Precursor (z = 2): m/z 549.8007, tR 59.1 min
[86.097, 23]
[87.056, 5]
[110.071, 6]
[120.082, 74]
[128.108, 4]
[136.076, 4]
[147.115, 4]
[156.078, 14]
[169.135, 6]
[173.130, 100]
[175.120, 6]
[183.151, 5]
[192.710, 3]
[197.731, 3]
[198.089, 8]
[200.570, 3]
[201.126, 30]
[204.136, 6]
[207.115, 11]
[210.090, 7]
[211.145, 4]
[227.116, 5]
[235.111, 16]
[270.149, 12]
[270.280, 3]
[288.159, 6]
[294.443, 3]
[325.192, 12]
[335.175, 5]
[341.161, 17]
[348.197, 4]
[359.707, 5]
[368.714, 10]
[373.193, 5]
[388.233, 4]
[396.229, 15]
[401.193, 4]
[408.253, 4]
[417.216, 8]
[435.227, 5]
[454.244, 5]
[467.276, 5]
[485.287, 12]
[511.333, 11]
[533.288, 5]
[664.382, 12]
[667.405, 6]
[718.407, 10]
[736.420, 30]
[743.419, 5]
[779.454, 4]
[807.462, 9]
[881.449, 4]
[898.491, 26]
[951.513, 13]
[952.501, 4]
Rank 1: SISFLPINAH
ID confidence: 0.99
Other possibilities: none
Mods: none
Mass error: -0.1 ppm
Matched intensity: 66%
Cleavage: one end was not made by the enzyme
Assigned peaks:
mz,ion
86.097,immonium L/I
87.056,immonium N
110.071,immonium H
120.082,immonium F
156.078,y1
173.130,a2
183.151,LP-CO internal
201.126,b2
207.115,SF-CO internal
211.145,LP internal
227.116,y2
235.111,SF internal
270.149,b3-H2O
288.159,b3
325.192,PIN internal
341.161,y3
348.197,ISF internal
396.229,PINA internal
417.216,b4-H2O
435.227,b4
454.244,y4
664.382,y6
881.449,y8-NH3
898.491,y8

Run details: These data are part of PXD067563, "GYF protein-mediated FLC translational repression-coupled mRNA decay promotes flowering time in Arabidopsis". Taxonomy: Arabidopsis thaliana. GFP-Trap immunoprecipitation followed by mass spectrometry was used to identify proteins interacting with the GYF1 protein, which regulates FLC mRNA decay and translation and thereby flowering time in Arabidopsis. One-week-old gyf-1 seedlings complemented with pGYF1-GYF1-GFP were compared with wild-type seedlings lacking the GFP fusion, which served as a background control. The peptides result from digestion with trypsin. Instrument = Orbitrap Eclipse; fragmentation = HCD.